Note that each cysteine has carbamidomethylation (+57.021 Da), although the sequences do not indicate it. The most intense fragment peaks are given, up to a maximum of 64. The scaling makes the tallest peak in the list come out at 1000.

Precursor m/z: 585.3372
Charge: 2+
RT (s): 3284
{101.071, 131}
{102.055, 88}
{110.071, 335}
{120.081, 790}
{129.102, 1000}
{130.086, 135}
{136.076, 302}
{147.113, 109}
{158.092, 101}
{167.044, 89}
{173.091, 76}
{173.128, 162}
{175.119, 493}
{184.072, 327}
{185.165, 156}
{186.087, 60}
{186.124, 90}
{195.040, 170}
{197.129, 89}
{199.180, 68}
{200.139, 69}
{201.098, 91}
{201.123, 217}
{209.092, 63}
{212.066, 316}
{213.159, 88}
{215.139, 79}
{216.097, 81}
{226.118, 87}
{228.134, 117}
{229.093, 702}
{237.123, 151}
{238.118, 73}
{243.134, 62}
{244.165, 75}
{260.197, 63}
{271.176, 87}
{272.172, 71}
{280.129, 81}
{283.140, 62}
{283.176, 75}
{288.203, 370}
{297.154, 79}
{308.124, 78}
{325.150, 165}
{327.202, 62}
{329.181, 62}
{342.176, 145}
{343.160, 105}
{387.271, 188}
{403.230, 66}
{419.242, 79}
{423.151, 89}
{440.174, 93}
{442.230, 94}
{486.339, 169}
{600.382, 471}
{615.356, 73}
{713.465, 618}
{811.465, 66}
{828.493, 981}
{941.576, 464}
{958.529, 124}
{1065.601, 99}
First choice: NNLDINVVIR, probability 99%
Theoretical neutral mass: 1168.6564 Da | Error: +2.9 ppm | Explained intensity: 51% | Cleavages seen: 8 of 9 | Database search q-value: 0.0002 | Protein match: TBC1 domain family member 31 (Tbc1d31, Q6NXY1) | Position in protein: 635-644 | Taxon: Mus musculus | Observed mass: 1168.660 Da
Matched peaks: {"158.092": "y_1-NH3", "175.119": "y_1", "185.165": "internal-VI-CO", "200.139": "internal-NL-CO", "201.098": "a_2", "212.066": "b_2-NH3", "213.159": "internal-VI", "228.134": "internal-NL", "229.093": "b_2", "271.176": "y_2-NH3", "288.203": "y_2", "325.150": "b_3-NH3", "327.202": "internal-INV", "342.176": "b_3", "343.160": "internal-NLD", "387.271": "y_3", "440.174": "b_4-NH3", "442.230": "internal-DINV", "486.339": "y_4", "600.382": "y_5", "713.465": "y_6", "811.465": "y_7-NH3", "828.493": "y_7", "941.576": "y_8"}

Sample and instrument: Sample source (organism): Mus musculus. Conditions of this sample: strain: Fh1-/- clone 1 cell line; material: cells; genotype: Fh1 knockout; time: 48 hours culture; extract: RIME immunoprecipitation, on-bead tryptic digest. Digest: trypsin. MS2 spectra: HCD, acquired on Q Exactive HF.